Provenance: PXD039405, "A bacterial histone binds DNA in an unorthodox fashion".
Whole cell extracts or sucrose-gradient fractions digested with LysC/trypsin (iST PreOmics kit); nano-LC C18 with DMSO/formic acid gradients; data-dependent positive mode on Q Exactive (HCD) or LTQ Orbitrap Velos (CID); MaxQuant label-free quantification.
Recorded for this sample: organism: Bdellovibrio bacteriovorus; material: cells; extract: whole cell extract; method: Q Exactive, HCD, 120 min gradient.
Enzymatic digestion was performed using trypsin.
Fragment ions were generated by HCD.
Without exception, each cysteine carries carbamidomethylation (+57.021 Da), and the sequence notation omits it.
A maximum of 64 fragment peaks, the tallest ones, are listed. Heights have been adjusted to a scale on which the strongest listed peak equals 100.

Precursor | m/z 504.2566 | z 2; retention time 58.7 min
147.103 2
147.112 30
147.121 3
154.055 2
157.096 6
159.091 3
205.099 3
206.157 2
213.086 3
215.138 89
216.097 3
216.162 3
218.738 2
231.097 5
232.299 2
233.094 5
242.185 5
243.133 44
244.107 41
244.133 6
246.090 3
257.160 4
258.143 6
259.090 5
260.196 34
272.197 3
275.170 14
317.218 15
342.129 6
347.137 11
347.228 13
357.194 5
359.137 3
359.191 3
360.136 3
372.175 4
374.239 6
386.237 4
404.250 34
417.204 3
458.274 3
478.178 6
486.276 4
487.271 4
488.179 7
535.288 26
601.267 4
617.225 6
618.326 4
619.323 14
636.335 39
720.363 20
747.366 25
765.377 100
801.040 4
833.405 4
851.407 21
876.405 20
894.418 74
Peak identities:
mz,ion
147.11,y1
260.20,y2
347.23,y3
404.25,y4
535.29,y5
636.34,y6
765.38,y7
894.42,y8
243.13,b2
372.18,b3
242.19,y2-H2O
386.24,y4-H2O
618.33,y6-H2O
747.37,y7-H2O
876.41,y8-H2O
215.14,a2
205.10,int(TM-CO)
213.09,int(ET-H2O)
231.10,int(ET)
233.09,int(TM)
258.14,int(GSI)
259.09,int(EE)
342.13,int(EET-H2O)
360.14,int(EET)
Hits:
#1 IEETMGSIK | 0.99
PTMs: none
Error: -1.8 ppm
Matched intensity: 70%
Cleavages seen: 8 of 8
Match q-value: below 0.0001
Observed mass: 1006.499 Da